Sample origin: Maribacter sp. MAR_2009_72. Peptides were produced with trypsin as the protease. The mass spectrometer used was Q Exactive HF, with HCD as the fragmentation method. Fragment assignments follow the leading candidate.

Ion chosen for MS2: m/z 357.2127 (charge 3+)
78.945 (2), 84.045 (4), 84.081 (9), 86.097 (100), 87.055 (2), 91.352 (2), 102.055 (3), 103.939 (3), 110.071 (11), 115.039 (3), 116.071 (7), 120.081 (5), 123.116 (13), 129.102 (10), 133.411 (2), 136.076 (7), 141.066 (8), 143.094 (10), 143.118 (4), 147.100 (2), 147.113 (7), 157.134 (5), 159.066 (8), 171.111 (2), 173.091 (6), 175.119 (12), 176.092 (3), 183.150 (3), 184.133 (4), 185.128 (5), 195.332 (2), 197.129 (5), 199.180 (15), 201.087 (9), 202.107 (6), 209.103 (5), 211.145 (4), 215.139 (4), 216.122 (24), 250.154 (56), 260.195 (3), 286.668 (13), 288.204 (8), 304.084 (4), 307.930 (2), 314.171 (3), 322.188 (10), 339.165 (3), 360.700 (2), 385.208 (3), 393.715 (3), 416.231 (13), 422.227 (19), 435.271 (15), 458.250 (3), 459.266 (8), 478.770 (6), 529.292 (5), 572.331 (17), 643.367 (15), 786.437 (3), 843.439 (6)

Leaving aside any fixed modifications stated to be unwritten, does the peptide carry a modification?
Yes (methylation on E4).

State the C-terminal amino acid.
It is arginine (R).

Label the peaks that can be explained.
86.097 -> Imm-L/I, 422.227 -> y7^2+, 572.331 -> y4, 435.271 -> y3, 199.180 -> a2, 643.367 -> y5, 286.668 -> y4^2+, 175.119 -> y1, 110.071 -> Imm-H, 322.188 -> y5^2+, 201.087 -> int GE[Methyl], 288.204 -> y2, 173.091 -> int GE[Methyl]-CO, 478.770 -> y8^2+, 843.439 -> y7, 120.081 -> Imm-F, 209.103 -> int AH, 143.118 -> int LG-CO, 393.715 -> y6^2+, 314.171 -> int LGE[Methyl], 385.208 -> y6-NH3^2+, 171.111 -> int LG

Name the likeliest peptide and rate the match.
{"LLGE[Methyl]AHFLR": "good"}

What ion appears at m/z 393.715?
The peak at m/z 393.715 is the ion y6^2+, which here means the last 6 residues (EAHFLR), charge 2+.

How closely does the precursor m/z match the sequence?
With a calculated m/z of 357.2099, the error comes to +7.7 ppm.

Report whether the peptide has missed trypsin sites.
No site was missed.